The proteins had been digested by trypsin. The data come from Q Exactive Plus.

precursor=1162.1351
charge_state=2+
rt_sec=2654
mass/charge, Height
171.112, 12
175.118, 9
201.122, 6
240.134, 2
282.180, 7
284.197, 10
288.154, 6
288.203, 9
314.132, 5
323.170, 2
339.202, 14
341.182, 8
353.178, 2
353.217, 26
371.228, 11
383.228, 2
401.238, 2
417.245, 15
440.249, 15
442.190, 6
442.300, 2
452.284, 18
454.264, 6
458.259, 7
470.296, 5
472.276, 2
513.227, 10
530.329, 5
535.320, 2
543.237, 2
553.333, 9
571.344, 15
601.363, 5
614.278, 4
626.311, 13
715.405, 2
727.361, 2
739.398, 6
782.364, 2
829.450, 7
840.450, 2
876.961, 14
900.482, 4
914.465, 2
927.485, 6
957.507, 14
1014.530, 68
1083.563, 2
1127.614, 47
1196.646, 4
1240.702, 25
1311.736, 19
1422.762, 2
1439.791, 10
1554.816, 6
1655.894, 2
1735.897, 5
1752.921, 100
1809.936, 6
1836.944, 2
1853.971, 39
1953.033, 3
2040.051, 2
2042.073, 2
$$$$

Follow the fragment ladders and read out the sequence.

The precursor, m/z 1162.1351 with charge state 2+, has neutral mass 2322.256 Da.

y-ion ladder, read starting at the C-terminus, from H2O plus a proton (19.018):
y1 175.118: +156.100 = R
y2 288.203: +113.085 = L/I
y3 417.245: +129.042 = E
y4 530.329: +113.084 = L/I
y5 601.363: +71.034 = A
y6 715.405: +114.042 = N
y7 829.450: +114.045 = N
y8 900.482: +71.032 = A
y9 957.507: +57.025 = G
y10 1014.530: +57.023 = G
y11 1127.614: +113.084 = L/I
y12 1240.702: +113.088 = L/I
y13 1311.736: +71.034 = A
y14 1439.791: +128.055 = Q
y15 1554.816: +115.025 = D
y17 1752.921: +198.105 = a gap, perhaps P + T
y18 1853.971: +101.050 = T
y19 1953.033: +99.062 = V
y20 2040.051: +87.018 = S
MH+ minus the last y ion: 283.21 = a stretch of undetermined residues

b-ion series, N-terminus onward, starting at 1.007 (a proton):
b2 171.112: +170.105 = a gap, perhaps A + V, or G + L/I
b3 284.197: +113.085 = L/I
b4 371.228: +87.031 = S
b5 470.296: +99.068 = V
b6 571.344: +101.048 = T
b 1083.563: +512.219 = a stretch of undetermined residues
b 1196.646: +113.083 = L/I

Sequence with mass gaps: [170.105]LSVT[198.105]DQALLGGANNALELR. L stands for leucine or isoleucine, which have the same mass.

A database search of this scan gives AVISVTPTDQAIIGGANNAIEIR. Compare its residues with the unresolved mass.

AV weighs 170.106, for the gap of 170.105.
PT weighs 198.100, for the gap of 198.105.
Its calculated mass is 2322.254 Da, and the precursor gives 2322.256.

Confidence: 0.99
Labelled peaks:
  171.11 b2
  175.12 y1
  201.12 int(IS)
  284.20 b3
  288.15 int(SVT)
  288.20 y2
  314.13 int(PTD)
  353.22 b4-H2O
  371.23 b4
  401.24 int(ISVT)
  417.25 y3
  442.19 int(PTDQ)
  442.30 a5
  452.28 b5-H2O
  470.30 b5
  513.23 int(PTDQA)
  530.33 y4
  553.33 b6-H2O
  571.34 b6
  601.36 y5
  626.31 int(PTDQAI)
  715.41 y6
  829.45 y7
  876.96 y17^2
  900.48 y8
  927.49 y18^2
  957.51 y9
  1014.53 y10
  1083.56 b11
  1127.61 y11
  1196.65 b12
  1240.70 y12
  1311.74 y13
  1422.76 y14-NH3
  1439.79 y14
  1554.82 y15
  1735.90 y17-NH3
  1752.92 y17
  1836.94 y18-NH3
  1853.97 y18
  1953.03 y19
  2040.05 y20